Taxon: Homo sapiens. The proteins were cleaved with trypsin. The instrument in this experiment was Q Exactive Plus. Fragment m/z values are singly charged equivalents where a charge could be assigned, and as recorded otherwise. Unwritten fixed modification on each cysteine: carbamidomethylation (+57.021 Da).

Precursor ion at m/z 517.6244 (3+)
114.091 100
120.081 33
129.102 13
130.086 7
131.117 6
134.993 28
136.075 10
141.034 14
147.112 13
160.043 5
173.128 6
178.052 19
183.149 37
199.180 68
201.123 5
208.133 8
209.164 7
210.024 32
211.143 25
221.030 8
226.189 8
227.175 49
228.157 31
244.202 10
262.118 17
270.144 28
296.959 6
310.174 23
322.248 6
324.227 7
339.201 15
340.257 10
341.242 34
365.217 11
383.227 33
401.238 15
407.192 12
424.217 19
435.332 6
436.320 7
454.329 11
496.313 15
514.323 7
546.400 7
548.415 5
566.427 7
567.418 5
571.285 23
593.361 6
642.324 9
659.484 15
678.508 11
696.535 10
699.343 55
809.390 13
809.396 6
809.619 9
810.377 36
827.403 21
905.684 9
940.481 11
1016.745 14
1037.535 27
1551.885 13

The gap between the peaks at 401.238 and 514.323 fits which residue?
Taking the difference yields 113.085, in agreement with leucine or isoleucine (L/I), residue mass 113.084.

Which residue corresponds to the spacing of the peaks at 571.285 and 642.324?
A residue mass of 71.037, that of alanine (A), matches the observed gap of 71.039.

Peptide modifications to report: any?
No reportable modification.

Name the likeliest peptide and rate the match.
LISSIPLQGAFNYK (almost certain)

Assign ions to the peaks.
ion	m/z
imm. F	120.081
y1-H2O	129.102
y1-NH3	130.086
imm. Y	136.075
y1	147.112
internal IS-CO	173.128
internal IP-CO	183.149
a2	199.180
internal IS	201.123
b2-H2O	209.164
internal IP	211.143
b2	227.175
internal FN	262.118
y2	310.174
internal IPL	324.227
internal PLQ	339.201
b4-H2O	383.227
b4	401.238
y3-NH3	407.192
y3	424.217
b5-H2O	496.313
b5	514.323
y4	571.285
b6-H2O	593.361
y5	642.324
y6	699.343
y7-NH3	810.377
y7	827.403
y8	940.481
y9	1037.535